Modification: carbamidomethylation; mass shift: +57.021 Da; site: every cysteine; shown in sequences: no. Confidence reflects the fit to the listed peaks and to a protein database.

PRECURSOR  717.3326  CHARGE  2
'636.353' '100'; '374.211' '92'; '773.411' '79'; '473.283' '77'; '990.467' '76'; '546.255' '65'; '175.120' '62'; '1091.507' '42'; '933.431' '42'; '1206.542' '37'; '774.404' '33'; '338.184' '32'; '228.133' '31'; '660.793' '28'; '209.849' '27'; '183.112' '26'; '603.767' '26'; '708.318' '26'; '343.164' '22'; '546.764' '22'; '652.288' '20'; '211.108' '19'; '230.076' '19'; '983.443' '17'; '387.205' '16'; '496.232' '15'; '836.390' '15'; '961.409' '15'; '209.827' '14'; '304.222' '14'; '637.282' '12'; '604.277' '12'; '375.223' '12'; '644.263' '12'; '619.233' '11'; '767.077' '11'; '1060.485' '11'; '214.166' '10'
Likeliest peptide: LNDTGCHYVGAAR
Match confidence: very strong
Modified residues: only the fixed ones
Molecular formula: C59H92N20O20S
Monoisotopic mass: 1432.6517 Da
Error: -0.8 ppm
Share of listed intensity explained: 73%
Cleavages seen: 10 of 12
Protein match: Protein-glutamine gamma-glutamyltransferase 4 (TGM4, P49221)
Order not fixed by the main ion series: G10-A12
Fragment annotation: 175.12 (y1), 211.11 (b2-NH3), 228.13 (b2), 230.08 (int. ND), 343.16 (b3), 374.21 (y4), 387.21 (y7²⁺), 473.28 (y5), 546.26 (y10²⁺), 603.77 (y11²⁺), 636.35 (y6), 652.29 (y12-NH3²⁺), 660.79 (y12²⁺), 708.32 (precursor-H2O²⁺), 773.41 (y7), 933.43 (y8), 990.47 (y9), 1091.51 (y10), 1206.54 (y11)

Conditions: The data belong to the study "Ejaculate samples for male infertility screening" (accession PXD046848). The sample was prepared from Homo sapiens. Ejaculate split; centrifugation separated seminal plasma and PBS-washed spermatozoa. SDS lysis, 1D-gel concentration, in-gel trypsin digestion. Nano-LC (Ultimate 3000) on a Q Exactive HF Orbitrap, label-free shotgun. Protease: trypsin. Run on Q Exactive HF.